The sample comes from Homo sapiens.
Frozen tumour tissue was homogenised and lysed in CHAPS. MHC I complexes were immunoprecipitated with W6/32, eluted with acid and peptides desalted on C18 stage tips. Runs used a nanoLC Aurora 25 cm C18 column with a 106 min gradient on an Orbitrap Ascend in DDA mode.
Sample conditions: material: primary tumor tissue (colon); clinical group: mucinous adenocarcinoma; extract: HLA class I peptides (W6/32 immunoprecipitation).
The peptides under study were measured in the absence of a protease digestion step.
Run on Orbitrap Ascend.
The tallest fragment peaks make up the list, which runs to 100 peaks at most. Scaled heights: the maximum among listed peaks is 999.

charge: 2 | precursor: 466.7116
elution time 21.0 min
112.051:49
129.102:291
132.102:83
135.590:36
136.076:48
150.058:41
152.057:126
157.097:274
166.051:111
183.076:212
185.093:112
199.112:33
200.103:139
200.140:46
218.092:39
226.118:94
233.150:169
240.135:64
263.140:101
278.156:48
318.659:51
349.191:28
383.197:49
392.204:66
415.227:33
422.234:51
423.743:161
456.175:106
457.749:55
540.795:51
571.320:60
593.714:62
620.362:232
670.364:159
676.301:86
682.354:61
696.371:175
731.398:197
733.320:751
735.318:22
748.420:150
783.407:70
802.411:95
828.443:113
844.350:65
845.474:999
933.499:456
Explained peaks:
m/z 150.058: y1
m/z 278.156: y2
m/z 349.191: y3
m/z 676.301: y6
m/z 733.320: y7
m/z 200.103: b2
m/z 844.350: y8-NH3
m/z 183.076: b2-NH3
Interpretation: AQGPDDAKM, 0.99
Modifications: none
Intensity explained: 21%
Backbone bonds with an ion: 5 of 8
Source protein: Sister chromatid cohesion protein PDS5 homolog B (PDS5B, Q9NTI5)
Protein's organism: Homo sapiens
Precursor neutral mass: 931.409 Da